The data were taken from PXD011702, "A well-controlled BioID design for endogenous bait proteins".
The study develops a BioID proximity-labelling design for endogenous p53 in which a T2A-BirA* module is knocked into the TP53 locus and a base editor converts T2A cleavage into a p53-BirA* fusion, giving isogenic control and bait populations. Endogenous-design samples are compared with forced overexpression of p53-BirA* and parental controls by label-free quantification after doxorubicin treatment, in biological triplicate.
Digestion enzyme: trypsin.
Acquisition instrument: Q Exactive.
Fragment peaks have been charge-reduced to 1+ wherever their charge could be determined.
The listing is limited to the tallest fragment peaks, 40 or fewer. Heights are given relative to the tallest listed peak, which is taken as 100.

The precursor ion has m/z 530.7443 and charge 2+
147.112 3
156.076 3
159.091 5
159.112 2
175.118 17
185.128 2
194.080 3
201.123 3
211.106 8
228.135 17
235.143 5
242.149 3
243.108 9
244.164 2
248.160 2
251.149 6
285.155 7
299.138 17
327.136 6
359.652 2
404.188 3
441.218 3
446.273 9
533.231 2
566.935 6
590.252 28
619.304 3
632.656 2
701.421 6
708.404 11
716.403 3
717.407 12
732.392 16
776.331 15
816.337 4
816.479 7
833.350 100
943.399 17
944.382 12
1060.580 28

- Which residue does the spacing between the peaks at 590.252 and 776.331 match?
  Observed 186.079, residue mass 186.079, matched to tryptophan (W).

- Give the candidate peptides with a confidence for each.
    VQGWGENDR [0.99]

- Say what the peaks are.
  159.09 = immonium W; 175.12 = y1; 211.11 = b2-NH3; 228.14 = b2; 285.16 = b3; 404.19 = y3; 533.23 = y4; 590.25 = y5; 776.33 = y6; 833.35 = y7; 943.40 = y8-H2O; 944.38 = y8-NH3

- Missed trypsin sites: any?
  None present.

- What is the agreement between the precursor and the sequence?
  Theoretical m/z = 530.7440, thus error = +0.6 ppm.